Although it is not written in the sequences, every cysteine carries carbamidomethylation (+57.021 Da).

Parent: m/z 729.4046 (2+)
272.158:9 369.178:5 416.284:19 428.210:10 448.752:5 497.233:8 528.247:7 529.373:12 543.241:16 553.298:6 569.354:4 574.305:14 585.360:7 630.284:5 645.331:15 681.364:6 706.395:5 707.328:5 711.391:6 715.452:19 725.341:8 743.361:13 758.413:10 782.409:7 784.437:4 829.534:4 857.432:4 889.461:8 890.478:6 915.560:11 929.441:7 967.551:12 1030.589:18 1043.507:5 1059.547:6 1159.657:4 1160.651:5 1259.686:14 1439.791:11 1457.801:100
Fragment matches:
416.284  y4
529.373  y5 +I
715.452  y6 +W
915.560  y8 +SI
1030.589  y9 +D
1259.686  y12 +TGA
428.210  b5
543.241  b6 +D
630.284  b7 +S
743.361  b8 +I
929.441  b9 +W
725.341  b8-H2O
272.158  a3
1457.801  precursor
Candidate peptides:
#1 PTTGADSIWIGVLK, very high, 99%
Formula: C67H108N16O20
Calculated monoisotopic mass: 1456.7926 Da
Precursor mass error: +1.4 ppm
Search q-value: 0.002
Taxon: Caulobacter vibrioides
Neutral mass: 1456.795 Da
Order taken from the database: P1-T2, T3-A5, G11-K14

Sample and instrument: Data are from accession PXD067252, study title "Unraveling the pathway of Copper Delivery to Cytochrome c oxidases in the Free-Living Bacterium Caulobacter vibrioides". The sample derives from Caulobacter vibrioides NA1000. Sample conditions: strain: NA1000; material: whole cells. Digest: trypsin. Spectra were acquired on timsTOF Pro.